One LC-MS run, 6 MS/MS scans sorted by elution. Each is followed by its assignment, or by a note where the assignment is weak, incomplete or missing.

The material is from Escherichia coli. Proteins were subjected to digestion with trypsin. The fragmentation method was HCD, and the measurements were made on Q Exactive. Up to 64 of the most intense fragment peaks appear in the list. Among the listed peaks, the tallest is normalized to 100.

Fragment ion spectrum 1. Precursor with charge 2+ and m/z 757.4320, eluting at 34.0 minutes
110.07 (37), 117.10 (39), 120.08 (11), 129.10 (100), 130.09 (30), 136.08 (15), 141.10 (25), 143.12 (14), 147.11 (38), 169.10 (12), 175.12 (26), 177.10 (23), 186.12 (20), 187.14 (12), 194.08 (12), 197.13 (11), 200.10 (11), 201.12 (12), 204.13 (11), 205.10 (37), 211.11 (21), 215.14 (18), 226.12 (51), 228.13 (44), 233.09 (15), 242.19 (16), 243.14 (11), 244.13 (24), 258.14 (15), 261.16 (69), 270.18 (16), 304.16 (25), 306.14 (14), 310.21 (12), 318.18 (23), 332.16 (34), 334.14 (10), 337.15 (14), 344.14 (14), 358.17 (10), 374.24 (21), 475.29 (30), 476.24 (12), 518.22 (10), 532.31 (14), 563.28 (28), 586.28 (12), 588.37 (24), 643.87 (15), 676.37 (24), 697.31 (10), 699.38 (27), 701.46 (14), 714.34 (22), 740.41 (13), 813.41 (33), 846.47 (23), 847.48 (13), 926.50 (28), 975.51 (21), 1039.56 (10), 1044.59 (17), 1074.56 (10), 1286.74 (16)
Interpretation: VQGK(cam)DEVILTLNK
Reliability: moderate, 70%
Interpreted peaks:
m/z 129.10: y1-H2O
m/z 130.09: y1-NH3
m/z 147.11: y1
m/z 211.11: b2-NH3
m/z 228.13: b2
m/z 244.13: y2-NH3
m/z 261.16: y2
m/z 344.14: int(DEV)
m/z 358.17: int(GK(cam)D)
m/z 374.24: y3
m/z 475.29: y4
m/z 588.37: y5
m/z 643.87: y11++
m/z 697.31: b6-NH3
m/z 699.38: y12-NH3++
m/z 701.46: y6
m/z 714.34: b6
m/z 813.41: b7
m/z 926.50: b8
m/z 1044.59: y9
m/z 1286.74: y11

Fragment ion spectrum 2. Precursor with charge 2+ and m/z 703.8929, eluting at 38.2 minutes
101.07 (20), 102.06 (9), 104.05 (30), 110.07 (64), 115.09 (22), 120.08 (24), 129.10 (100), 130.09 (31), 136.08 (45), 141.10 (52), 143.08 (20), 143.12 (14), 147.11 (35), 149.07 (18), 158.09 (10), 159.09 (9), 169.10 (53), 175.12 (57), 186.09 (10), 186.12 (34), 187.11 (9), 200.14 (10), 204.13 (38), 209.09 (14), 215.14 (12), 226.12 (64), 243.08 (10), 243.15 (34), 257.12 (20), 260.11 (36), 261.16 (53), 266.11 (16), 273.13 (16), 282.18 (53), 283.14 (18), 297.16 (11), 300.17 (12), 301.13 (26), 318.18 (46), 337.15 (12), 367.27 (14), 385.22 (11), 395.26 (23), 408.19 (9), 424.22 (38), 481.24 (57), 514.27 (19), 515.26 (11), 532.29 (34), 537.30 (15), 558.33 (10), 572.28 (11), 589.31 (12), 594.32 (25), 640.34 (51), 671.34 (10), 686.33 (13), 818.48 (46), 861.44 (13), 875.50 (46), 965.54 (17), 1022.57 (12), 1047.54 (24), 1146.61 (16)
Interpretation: no reliable match

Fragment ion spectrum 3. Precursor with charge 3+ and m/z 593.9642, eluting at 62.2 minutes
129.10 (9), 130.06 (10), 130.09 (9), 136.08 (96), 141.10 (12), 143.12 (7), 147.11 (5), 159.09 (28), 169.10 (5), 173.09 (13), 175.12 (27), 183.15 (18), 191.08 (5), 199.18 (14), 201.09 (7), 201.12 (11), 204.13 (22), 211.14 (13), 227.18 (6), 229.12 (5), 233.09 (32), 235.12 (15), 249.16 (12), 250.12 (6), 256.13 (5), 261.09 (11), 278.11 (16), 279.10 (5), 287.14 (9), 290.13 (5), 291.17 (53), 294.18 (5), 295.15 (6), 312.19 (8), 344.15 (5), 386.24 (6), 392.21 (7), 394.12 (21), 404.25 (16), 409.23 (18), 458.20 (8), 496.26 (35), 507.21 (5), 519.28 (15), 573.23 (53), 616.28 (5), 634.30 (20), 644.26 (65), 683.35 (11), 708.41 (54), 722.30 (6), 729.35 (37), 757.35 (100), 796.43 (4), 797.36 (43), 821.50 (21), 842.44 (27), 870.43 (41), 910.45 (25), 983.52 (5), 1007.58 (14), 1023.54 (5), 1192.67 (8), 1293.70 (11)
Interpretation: no confident match

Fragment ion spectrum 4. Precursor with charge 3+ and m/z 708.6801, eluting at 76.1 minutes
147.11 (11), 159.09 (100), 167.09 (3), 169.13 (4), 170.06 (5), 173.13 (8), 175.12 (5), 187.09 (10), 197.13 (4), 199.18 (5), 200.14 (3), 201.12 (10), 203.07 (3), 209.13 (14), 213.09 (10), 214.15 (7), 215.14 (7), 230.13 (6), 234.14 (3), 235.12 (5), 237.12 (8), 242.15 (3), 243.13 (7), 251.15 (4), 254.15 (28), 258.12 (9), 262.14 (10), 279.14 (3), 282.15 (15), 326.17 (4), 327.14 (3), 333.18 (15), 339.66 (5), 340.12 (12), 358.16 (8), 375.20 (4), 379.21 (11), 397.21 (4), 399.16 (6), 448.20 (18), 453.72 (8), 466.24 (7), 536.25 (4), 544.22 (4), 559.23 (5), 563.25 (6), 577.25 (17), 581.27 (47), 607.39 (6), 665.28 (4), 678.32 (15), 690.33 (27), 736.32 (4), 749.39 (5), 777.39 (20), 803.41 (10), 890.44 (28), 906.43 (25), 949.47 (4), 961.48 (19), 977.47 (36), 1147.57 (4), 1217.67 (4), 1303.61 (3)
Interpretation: (cam)-ALHSDPVEAWASIIEDADK
Reliability: moderate, 70%
Interpreted peaks:
m/z 147.11: y1
m/z 159.09: immonium W
m/z 167.09: y3++
m/z 169.13: int(PV-CO)
m/z 173.13: int(SI-CO)
m/z 197.13: int(PV)
m/z 201.12: int(SI)
m/z 203.07: int(SD)
m/z 213.09: int(DP)
m/z 214.15: a2
m/z 215.14: int(IE-CO)
m/z 230.13: int(AW-CO)
m/z 242.15: b2
m/z 243.13: int(IE)
m/z 251.15: int(LH)
m/z 258.12: int(AW)
m/z 262.14: y2
m/z 326.17: int(PVE)
m/z 333.18: y3
m/z 339.66: b6++
m/z 340.12: int(HSD)
m/z 358.16: int(IED)
m/z 379.21: b3
m/z 397.21: int(PVEA)
m/z 448.20: y4
m/z 453.72: b8++
m/z 466.24: b4
m/z 559.23: y5-H2O
m/z 563.25: b5-H2O
m/z 577.25: y5
m/z 581.27: b5
m/z 678.32: b6
m/z 690.33: y6
m/z 749.39: a7
m/z 777.39: b7
m/z 803.41: y7
m/z 890.44: y8
m/z 906.43: b8
m/z 949.47: a9
m/z 961.48: y9
m/z 977.47: b9
m/z 1147.57: y10
m/z 1303.61: b12-H2O

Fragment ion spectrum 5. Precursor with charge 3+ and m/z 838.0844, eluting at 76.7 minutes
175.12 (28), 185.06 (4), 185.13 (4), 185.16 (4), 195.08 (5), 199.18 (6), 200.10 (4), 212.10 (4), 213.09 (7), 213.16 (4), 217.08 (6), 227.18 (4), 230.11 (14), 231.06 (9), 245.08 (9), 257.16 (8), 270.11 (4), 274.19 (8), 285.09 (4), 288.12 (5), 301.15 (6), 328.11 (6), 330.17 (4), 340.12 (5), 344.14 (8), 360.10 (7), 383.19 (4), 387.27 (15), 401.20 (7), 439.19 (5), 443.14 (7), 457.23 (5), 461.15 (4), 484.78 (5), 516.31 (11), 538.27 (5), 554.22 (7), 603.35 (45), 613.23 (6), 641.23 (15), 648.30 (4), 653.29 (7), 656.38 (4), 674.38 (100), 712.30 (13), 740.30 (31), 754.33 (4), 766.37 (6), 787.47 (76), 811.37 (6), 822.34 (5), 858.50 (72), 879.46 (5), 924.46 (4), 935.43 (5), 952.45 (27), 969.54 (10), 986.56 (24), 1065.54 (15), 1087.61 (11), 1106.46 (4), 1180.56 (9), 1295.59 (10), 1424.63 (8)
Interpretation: WDSDHVVLLDDETQAIASEIVR picked at isotope +1
Reliability: very strong, 99%
Calculated mass: 2510.2289 Da; Explained intensity: 89%; Order taken from the database: W1-H5, V7-L8
Interpreted peaks:
m/z 175.12: y1
m/z 185.13: int(AI)
m/z 185.16: int(VL-CO)
m/z 199.18: int(LL-CO)
m/z 200.10: int(QA)
m/z 212.10: int(TQ-H2O)
m/z 213.16: int(VL)
m/z 217.08: int(SE)
m/z 227.18: int(LL)
m/z 230.11: int(TQ)
m/z 231.06: int(DD)
m/z 245.08: int(DE)
m/z 257.16: y2-NH3
m/z 270.11: int(ASE-H2O)
m/z 274.19: y2
m/z 288.12: int(ASE)
m/z 301.15: int(TQA)
m/z 330.17: int(SEI)
m/z 340.12: int(SDH)
m/z 344.14: int(LDD)
m/z 360.10: int(DDE)
m/z 387.27: y3
m/z 401.20: int(IASE)
m/z 439.19: int(SDHV)
m/z 457.23: int(LLDD)
m/z 461.15: int(DDET)
m/z 484.78: y9-H2O++
m/z 516.31: y4
m/z 603.35: y5
m/z 613.23: a5
m/z 641.23: b5
m/z 648.30: b11++
m/z 656.38: y6-H2O
m/z 674.38: y6
m/z 712.30: a6
m/z 740.30: b6
m/z 754.33: b13-H2O++
m/z 787.47: y7
m/z 858.50: y8
m/z 924.46: a8
m/z 952.45: b8
m/z 969.54: y9-NH3
m/z 986.56: y9
m/z 1065.54: b9
m/z 1087.61: y10
m/z 1180.56: b10
m/z 1295.59: b11
m/z 1424.63: b12

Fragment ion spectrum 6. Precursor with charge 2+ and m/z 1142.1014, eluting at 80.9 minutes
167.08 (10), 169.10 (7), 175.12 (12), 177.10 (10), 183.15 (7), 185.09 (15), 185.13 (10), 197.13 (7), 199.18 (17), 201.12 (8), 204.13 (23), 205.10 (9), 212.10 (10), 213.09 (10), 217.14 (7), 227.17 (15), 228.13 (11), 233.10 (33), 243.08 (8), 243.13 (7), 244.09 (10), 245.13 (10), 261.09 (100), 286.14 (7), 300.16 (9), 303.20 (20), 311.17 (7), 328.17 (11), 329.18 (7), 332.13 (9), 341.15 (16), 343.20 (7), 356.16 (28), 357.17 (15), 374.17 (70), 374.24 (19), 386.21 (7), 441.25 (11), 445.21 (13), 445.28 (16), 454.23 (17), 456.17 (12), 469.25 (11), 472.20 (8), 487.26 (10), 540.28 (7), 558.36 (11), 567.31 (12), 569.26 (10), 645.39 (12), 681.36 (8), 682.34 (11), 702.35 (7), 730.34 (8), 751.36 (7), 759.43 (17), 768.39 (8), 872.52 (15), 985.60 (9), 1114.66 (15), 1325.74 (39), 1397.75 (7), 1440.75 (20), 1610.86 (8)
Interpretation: unassigned